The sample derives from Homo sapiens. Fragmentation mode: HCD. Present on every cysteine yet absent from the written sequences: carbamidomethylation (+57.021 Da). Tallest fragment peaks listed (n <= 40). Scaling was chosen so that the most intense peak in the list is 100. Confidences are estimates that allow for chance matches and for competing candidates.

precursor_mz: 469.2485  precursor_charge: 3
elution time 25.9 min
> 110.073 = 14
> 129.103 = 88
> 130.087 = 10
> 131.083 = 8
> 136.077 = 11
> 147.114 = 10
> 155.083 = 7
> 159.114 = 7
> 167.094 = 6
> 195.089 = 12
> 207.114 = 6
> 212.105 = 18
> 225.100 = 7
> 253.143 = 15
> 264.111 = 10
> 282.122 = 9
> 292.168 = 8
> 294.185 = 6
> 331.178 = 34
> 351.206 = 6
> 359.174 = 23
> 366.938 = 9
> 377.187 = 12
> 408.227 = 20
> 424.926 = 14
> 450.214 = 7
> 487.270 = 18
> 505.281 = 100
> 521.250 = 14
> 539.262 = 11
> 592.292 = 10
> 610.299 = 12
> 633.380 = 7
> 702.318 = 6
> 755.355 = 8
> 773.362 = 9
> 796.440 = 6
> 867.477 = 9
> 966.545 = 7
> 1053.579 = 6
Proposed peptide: ASGHSVAYKPGGFK, 99%
Molecular formula: C64H96N18O18
Calculated mass: 1404.7150 Da
Precursor error: +6.2 ppm
Intensity explained: 81%
Observed mass: 1404.724 Da
Marked peaks: 110.073 (imm(H)) | 129.103 (y1-18) | 130.087 (y1-17) | 131.083 (a2) | 136.077 (imm(Y)) | 147.114 (y1) | 155.083 (internal PG) | 167.094 (internal GH-28) | 195.089 (internal GH) | 212.105 (internal PGG) | 225.100 (internal HS) | 253.143 (y5^2) | 264.111 (internal SGH-18) | 282.122 (internal SGH) | 292.168 (internal YK) | 294.185 (y2) | 351.206 (y3) | 359.174 (internal PGGF) | 408.227 (y4) | 505.281 (y5) | 521.250 (b6-18) | 539.262 (b6) | 592.292 (b7-18) | 610.299 (b7) | 633.380 (y6) | 755.355 (b8-18) | 773.362 (b8) | 796.440 (y7) | 867.477 (y8) | 966.545 (y9) | 1053.579 (y10)